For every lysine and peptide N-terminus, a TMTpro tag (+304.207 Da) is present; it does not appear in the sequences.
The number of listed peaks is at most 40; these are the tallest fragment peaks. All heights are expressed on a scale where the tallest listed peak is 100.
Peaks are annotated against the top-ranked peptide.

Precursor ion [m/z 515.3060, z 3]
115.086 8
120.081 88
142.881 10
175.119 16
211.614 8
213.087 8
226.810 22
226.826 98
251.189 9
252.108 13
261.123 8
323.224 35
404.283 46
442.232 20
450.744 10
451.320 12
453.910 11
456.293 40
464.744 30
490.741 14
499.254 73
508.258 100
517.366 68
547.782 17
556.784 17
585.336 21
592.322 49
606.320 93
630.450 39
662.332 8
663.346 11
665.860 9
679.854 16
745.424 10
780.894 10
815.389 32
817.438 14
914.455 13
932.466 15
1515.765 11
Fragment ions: [(175.119, "y1"), (404.283, "b1"), (456.293, "y4"), (517.366, "b2"), (585.336, "y5"), (630.450, "b3"), (815.389, "y7"), (914.455, "y8")]
ID: VLIVDDEPLAR, 0.99
PTMs: only the fixed ones
Formula: C63[13C]7H119N15[15N]2O21
Calculated monoisotopic mass: 1542.8942 Da
Precursor mass error: +1.3 ppm
Share of listed intensity explained: 24%
Cleavages seen: 7 of 10
Observed mass: 1542.896 Da

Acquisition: Digestion protease: trypsin. The data come from Orbitrap Fusion Lumos.